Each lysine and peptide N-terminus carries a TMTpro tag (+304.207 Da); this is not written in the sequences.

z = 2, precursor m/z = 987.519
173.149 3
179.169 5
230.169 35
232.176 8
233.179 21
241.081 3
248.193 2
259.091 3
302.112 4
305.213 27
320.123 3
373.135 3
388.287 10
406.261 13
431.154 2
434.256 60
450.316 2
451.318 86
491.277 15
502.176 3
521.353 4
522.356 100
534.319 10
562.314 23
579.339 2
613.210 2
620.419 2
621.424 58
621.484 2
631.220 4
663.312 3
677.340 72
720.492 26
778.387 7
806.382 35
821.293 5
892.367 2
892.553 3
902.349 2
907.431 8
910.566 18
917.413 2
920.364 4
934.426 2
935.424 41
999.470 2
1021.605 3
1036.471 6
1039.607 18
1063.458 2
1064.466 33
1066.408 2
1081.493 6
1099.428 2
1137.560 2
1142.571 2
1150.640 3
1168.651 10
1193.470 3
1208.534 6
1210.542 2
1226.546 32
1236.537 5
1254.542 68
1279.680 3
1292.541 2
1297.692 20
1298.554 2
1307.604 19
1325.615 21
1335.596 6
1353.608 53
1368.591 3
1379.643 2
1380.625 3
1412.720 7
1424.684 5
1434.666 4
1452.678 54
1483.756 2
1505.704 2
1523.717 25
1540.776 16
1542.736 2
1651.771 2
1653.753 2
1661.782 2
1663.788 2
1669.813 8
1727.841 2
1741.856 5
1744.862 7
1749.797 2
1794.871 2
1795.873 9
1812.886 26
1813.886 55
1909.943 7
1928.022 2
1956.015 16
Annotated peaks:
451.318	y1
522.356	y2
621.424	y3
720.492	y4
910.566	y5
1039.607	y6
1168.651	y7
1297.692	y8
1412.720	y9
1483.756	y10
1540.776	y11
434.256	b1
491.277	b2
562.314	b3
677.340	b4
806.382	b5
935.424	b6
1064.466	b7
1254.542	b8
1353.608	b9
1452.678	b10
1523.717	b11
1021.605	y6-H2O
1150.640	y7-H2O
1279.680	y8-H2O
917.413	b6-H2O
1236.537	b8-H2O
1335.596	b9-H2O
1434.666	b10-H2O
1505.704	b11-H2O
406.261	a1
534.319	a3
778.387	a5
907.431	a6
1036.471	a7
1226.546	a8
1325.615	a9
1424.684	a10
241.081	internal EE-H2O
259.091	internal EE
302.112	internal EW(+3.99)-H2O
320.123	internal EW(+3.99)
373.135	internal GADE
305.213	whole tag
Candidate sequences:
1) EGADEEEW(+3.99)VVAK (prob. 90%)
Modifications: oxidation to kynurenine on W8 | Chemical formula: C74[13C]14H138N16[15N]4O30 | Share of listed intensity explained: 75% | Backbone bonds with an ion: 11 of 11

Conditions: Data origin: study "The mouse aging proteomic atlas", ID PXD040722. The sample derives from Mus musculus. The proteins were cleaved with trypsin. The measurements were made on Orbitrap Fusion Lumos.